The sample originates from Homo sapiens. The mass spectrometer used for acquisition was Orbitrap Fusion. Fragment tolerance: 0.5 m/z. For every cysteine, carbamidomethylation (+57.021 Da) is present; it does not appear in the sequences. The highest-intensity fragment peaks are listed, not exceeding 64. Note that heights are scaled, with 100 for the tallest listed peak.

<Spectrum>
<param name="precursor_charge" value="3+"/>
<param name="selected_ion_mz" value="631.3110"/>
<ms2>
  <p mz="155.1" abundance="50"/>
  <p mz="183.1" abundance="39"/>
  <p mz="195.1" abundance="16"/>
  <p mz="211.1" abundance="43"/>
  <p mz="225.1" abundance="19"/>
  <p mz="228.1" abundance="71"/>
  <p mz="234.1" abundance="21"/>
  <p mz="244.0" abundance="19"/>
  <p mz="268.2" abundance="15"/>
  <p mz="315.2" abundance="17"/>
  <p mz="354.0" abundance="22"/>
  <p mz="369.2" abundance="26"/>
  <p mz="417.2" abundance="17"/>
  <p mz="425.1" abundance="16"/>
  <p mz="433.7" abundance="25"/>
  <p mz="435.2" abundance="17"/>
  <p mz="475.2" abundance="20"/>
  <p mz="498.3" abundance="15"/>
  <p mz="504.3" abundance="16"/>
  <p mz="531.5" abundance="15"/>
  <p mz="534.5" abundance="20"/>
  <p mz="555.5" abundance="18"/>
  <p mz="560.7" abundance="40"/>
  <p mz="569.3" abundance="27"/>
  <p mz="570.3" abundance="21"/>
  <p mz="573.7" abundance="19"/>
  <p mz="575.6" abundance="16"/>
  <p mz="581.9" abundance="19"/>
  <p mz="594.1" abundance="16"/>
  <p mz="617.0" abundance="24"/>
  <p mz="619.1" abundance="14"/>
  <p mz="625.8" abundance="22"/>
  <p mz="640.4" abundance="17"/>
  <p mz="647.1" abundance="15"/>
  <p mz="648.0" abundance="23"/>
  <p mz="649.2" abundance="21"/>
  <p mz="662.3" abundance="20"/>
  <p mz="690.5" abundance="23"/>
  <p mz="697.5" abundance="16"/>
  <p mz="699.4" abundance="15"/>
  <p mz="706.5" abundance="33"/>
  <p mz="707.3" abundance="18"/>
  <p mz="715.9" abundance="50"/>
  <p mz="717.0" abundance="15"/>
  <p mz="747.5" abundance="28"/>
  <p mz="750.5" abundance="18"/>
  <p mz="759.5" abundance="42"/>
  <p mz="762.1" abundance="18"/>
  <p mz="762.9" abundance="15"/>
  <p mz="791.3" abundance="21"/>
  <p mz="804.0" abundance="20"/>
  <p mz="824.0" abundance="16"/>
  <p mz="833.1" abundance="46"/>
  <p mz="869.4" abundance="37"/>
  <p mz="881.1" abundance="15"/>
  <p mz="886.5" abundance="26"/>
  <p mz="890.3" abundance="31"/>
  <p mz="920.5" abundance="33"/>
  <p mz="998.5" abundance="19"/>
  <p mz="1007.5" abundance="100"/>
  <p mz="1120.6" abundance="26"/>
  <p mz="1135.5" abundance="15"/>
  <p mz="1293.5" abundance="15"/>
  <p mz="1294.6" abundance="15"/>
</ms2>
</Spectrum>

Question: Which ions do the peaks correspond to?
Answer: 155.1 y(1), 268.2 y(2), 369.2 y(3), 498.3 y(4), 569.3 y(5), 706.5 y(6), 435.2 y(7) 2+, 998.5 y(8), 1135.5 y(9), 619.1 y(10) 2+, 1293.5 y(11), 715.9 y(12) 2+, 759.5 y(13) 2+, 833.1 y(14) 2+, 890.3 y(15) 2+, 228.1 b(2), 662.3 b(11) 2+, 750.5 y(13)-H2O 2+, 824.0 y(14)-H2O 2+, 211.1 b(2)-NH3, 804.0 b(14)-H2O 2+, 869.4 y(7) or b(15) 2+, 707.3 y(6) 13C

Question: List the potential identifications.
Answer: LNFSHGTHEYHAETIK[Label:13C(6)15N(2)] [secure, 99%]

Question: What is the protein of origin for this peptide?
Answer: Pyruvate kinase PKM (PKM, P14618), residues 74 to 89.